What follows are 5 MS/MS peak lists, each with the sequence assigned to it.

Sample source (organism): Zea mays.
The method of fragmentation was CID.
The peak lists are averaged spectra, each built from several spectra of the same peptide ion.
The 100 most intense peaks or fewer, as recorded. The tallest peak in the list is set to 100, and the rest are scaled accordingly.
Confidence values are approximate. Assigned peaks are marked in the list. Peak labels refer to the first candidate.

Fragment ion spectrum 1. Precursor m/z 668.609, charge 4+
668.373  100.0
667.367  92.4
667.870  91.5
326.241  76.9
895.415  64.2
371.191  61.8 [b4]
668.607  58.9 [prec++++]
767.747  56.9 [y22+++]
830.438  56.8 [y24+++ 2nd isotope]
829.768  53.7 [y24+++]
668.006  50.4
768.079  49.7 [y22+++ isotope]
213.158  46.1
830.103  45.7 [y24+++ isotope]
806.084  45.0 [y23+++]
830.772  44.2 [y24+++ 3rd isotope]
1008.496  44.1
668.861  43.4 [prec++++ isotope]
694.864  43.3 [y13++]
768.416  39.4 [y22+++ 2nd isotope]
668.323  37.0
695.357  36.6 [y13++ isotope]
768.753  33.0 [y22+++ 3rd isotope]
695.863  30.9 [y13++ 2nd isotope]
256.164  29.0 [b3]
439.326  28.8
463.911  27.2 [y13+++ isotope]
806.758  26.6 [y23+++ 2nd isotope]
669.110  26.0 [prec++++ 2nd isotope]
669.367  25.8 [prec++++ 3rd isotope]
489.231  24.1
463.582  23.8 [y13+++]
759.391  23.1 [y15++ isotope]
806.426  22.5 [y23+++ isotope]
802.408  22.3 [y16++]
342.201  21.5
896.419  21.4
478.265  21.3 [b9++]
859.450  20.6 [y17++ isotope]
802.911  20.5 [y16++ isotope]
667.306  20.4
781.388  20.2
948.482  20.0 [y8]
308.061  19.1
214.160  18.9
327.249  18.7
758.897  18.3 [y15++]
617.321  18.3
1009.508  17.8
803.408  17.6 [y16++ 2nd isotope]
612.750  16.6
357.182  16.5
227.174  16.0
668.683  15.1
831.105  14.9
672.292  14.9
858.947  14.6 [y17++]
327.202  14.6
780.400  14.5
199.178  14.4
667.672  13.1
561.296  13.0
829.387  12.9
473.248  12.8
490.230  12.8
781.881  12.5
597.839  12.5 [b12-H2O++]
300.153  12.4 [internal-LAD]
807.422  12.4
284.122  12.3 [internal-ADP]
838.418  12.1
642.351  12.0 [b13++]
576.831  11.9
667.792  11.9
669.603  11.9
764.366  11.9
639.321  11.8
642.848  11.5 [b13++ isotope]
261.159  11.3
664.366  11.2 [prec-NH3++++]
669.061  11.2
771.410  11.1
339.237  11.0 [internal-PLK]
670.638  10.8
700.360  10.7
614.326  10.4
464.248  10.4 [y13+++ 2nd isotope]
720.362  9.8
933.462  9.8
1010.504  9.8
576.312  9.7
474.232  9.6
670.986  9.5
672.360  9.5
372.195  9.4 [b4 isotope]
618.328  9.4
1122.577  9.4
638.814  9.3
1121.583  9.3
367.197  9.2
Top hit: ALADPLKVM(+15.99)ISGAPASGKGTQC(+57.02)ELIK - 0.90

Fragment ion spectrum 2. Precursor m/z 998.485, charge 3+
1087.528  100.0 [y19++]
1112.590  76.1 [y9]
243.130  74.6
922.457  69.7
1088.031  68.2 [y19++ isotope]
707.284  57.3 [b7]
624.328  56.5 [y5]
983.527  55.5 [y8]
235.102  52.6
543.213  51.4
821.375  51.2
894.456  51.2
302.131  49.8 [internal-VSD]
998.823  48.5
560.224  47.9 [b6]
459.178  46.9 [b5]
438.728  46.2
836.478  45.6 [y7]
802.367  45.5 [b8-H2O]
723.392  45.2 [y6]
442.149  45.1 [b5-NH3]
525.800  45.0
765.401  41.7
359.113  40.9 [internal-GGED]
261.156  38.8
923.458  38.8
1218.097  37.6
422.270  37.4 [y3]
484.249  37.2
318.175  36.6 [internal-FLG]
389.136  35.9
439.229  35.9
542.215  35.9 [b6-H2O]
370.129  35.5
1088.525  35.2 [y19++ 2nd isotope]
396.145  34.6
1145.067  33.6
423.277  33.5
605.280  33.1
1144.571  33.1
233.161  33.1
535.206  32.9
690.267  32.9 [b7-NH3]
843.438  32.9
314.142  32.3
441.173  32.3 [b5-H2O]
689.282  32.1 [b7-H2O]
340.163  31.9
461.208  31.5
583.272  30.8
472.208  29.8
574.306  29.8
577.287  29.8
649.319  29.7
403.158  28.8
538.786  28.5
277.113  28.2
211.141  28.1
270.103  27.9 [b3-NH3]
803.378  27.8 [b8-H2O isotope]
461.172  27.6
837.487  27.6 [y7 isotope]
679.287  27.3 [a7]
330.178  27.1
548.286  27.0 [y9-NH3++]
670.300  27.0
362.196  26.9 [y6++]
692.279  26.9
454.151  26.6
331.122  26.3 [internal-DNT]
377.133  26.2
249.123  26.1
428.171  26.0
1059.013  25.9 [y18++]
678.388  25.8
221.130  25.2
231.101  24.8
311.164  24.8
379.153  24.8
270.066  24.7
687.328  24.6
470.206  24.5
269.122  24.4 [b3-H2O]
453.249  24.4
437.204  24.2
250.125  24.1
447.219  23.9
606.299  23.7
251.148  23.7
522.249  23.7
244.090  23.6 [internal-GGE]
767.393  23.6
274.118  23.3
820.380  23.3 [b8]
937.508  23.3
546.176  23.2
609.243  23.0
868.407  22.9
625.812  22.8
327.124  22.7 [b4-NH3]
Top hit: ATNGDTFLGGEDFDNTLLEFLVSDFKK - 0.90

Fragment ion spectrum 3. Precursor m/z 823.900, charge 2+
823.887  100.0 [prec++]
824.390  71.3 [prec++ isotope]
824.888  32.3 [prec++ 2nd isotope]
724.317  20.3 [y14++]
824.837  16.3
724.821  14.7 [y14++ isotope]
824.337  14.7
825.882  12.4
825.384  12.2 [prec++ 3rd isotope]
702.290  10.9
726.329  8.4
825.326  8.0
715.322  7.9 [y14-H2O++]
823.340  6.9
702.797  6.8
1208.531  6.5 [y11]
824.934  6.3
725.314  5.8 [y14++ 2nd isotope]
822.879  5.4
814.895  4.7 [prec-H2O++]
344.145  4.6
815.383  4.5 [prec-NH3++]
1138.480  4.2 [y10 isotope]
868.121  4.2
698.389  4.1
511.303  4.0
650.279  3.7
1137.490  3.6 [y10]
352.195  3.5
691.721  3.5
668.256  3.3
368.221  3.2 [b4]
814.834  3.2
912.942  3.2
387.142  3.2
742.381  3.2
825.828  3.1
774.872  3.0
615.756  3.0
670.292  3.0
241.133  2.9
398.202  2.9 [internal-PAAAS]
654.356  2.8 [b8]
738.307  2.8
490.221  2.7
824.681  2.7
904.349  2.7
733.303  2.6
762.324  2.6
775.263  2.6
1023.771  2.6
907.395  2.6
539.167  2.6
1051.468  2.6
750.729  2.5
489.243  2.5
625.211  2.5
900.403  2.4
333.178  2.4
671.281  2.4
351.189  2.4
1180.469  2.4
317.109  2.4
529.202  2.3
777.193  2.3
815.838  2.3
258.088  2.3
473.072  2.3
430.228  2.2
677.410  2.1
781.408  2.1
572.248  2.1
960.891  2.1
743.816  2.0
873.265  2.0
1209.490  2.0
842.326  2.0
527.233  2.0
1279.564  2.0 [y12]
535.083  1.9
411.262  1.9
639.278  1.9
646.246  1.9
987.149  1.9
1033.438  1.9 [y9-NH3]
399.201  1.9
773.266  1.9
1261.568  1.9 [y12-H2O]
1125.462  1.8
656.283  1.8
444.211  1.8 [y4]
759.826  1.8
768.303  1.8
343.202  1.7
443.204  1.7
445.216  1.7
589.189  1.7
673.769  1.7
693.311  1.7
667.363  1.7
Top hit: AKPAAASGSPW(+15.99)YGPDR - 0.90

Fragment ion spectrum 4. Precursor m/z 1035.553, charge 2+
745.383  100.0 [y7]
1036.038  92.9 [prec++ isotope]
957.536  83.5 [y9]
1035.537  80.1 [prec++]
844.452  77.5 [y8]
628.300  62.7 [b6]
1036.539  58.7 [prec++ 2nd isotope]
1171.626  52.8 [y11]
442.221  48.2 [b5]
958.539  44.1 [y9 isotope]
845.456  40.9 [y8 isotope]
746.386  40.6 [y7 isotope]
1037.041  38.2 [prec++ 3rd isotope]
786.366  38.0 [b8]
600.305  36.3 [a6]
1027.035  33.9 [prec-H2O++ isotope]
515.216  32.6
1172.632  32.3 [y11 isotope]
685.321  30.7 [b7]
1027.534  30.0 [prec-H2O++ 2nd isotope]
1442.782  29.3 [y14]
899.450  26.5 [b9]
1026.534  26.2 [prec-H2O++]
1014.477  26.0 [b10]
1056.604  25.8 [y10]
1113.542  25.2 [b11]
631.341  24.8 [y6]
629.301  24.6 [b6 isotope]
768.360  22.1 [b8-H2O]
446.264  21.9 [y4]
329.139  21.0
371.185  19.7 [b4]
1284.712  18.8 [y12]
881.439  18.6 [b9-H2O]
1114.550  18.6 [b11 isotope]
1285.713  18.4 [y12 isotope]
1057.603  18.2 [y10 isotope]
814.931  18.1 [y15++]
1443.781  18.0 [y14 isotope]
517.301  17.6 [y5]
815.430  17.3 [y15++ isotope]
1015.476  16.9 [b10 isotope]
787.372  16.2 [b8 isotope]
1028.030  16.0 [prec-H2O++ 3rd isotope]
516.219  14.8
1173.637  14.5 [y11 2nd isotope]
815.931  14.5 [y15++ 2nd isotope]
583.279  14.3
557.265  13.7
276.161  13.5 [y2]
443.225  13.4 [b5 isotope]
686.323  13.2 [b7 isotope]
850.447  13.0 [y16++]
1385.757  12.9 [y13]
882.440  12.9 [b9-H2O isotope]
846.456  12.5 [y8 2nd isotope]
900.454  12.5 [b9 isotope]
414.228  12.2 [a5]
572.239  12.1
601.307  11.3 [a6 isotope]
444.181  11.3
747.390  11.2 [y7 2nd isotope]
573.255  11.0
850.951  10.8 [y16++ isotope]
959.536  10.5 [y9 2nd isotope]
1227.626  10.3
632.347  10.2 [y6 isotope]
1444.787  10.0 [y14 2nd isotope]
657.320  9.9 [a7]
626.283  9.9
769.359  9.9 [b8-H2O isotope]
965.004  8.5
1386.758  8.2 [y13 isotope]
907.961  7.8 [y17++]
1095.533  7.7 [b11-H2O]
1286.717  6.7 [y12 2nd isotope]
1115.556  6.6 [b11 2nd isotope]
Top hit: AAIDAWGTLDVLVNNAGITR - 0.99

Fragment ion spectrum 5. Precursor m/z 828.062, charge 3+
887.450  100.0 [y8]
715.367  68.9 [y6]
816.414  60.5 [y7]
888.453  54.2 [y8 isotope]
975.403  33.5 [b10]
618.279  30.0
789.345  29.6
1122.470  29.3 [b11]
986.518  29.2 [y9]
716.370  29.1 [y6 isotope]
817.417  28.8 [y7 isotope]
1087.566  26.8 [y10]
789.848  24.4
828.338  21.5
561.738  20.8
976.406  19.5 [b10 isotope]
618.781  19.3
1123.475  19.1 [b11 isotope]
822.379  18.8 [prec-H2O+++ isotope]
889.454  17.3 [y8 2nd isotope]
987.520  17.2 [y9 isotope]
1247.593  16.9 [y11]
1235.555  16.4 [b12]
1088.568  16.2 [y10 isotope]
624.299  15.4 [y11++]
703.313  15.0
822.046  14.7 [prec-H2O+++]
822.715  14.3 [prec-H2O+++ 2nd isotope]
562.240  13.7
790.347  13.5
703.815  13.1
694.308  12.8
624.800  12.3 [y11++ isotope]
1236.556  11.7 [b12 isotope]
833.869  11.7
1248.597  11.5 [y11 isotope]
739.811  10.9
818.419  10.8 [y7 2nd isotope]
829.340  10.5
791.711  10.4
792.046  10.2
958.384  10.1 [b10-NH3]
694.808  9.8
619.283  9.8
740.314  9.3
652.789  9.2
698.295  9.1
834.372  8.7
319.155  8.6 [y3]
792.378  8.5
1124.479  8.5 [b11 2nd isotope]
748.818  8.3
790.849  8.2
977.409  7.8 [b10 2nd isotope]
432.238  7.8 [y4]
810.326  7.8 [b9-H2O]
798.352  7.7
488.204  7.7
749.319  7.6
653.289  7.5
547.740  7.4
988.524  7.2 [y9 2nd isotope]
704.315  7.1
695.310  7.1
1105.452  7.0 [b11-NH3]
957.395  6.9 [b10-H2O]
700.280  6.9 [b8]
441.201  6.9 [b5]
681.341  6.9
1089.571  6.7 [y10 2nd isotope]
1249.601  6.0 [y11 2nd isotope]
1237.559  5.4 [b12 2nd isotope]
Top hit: AGPNTN(+0.98)GSQFFIC(+57.02)TVATPWLDGK - 0.95